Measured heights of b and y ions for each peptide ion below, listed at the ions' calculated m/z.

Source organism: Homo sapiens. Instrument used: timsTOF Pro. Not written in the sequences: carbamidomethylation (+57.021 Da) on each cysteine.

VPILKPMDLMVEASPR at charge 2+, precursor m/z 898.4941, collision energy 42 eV
310.213 100 b3
359.204 15 y3
423.297 88 b4
430.241 8 y4
551.392 46 b5
559.283 32 y5
648.444 53 b6
894.512 32 b8
902.476 39 y8
1017.503 32 y9
1245.597 18 y11
1373.692 7 y12

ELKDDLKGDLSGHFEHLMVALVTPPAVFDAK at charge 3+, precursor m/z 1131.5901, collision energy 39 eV
486.256 37 b4
601.283 76 b5
650.351 53 y6
842.462 13 b7
844.456 35 y8
854.976 19 y16^2
911.442 34 b16^2
945.504 55 y9
967.984 69 b17^2
1014.510 30 b9
1044.572 13 y10
1083.038 86 b19^2
1118.557 28 b20^2
1127.594 42 b10
1133.588 41 y21^2
1157.656 100 y11
1175.099 12 b21^2
1214.626 12 b11
1224.633 59 b22^2
1275.157 58 b23^2
1276.154 78 y24^2
1327.762 25 y13
1340.202 34 y25^2

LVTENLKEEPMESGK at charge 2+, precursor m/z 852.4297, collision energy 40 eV
213.160 100 b2
291.166 37 y3
420.209 20 y4
551.249 8 y5
557.293 15 b5
648.302 27 y6
670.377 32 b6
777.345 7 y7
906.387 7 y8
927.515 15 b8
1034.482 33 y9
1056.557 28 b9
1147.566 16 y10
1413.693 16 b12

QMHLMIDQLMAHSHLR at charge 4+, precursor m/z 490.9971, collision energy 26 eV
321.149 48 b5^2
325.180 21 y5^2
360.699 54 y6^2
397.165 46 b3
425.262 65 y3
426.219 87 y7^2
435.204 58 b7^2
482.761 46 y8^2
510.249 30 b4
512.294 95 y4
546.790 35 y9^2
604.304 57 y10^2
641.290 100 b5
649.353 43 y5
660.846 64 y11^2
720.390 53 y6
754.374 20 b6
851.430 48 y7
851.437 47 y14^2
869.401 45 b7
893.931 9 b15^2
997.459 42 b8

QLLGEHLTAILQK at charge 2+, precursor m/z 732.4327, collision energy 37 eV
242.150 38 b2
275.171 44 y2
355.234 100 b3
388.255 62 y3
412.255 5 b4
501.340 28 y4
541.298 37 b5
572.377 28 y5
673.424 31 y6
678.357 16 b6
786.508 73 y7
791.441 5 b7
892.489 12 b8
923.567 24 y8
963.526 38 b9
1052.610 23 y9
1076.610 19 b10
1109.631 10 y10
1189.694 5 b11
1222.715 17 y11
1317.753 7 b12
1335.799 5 y12

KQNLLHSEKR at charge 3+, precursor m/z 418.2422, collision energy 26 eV
303.214 65 y2
328.677 53 y5^2
367.719 10 b6^2
385.219 57 y6^2
432.257 10 y3
441.761 100 y7^2
484.288 39 b4
498.783 59 y8^2
519.289 83 y4
562.812 60 y9^2
597.372 26 b5
656.347 76 y5
769.432 49 y6
882.516 41 y7